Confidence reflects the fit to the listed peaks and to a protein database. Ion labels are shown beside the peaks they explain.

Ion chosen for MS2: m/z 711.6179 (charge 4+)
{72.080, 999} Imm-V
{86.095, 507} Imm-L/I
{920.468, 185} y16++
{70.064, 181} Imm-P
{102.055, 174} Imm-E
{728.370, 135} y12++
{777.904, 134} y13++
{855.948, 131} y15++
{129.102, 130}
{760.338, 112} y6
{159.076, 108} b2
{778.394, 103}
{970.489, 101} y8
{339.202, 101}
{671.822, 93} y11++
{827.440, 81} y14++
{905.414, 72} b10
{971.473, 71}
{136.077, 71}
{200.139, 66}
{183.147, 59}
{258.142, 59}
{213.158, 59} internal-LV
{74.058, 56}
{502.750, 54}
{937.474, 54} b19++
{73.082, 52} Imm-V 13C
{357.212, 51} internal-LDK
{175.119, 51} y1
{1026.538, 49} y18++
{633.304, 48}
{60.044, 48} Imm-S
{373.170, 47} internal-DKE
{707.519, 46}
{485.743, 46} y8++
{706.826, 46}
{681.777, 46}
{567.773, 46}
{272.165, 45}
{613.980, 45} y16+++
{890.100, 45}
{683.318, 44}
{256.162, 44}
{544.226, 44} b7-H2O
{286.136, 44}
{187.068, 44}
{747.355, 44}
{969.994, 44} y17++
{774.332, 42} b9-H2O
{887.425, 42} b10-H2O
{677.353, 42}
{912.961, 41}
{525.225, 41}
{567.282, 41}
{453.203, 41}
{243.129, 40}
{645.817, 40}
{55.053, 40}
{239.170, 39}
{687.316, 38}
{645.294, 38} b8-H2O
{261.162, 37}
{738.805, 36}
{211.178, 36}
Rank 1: TGASSSATELVEGVVLDKEPINENMPR 90%

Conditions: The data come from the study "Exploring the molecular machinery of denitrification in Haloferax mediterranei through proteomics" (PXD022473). Biological source: Haloferax mediterranei ATCC 33500. The sample: strain: R-4 (ATCC 33500); material: membrane fraction (detergent micelles); genotype: wild type; treatment: anaerobic with 50 mM nitrate (denitrifying); time: 6 days anaerobic incubation; medium: 20% salt water with 0.5% yeast extract; extract: Triton X-100 solubilised membrane proteins; method: reversed-phase peptide LC, positive ESI QTOF, Auto MS/MS. Cleaved with trypsin. Acquired with CID fragmentation.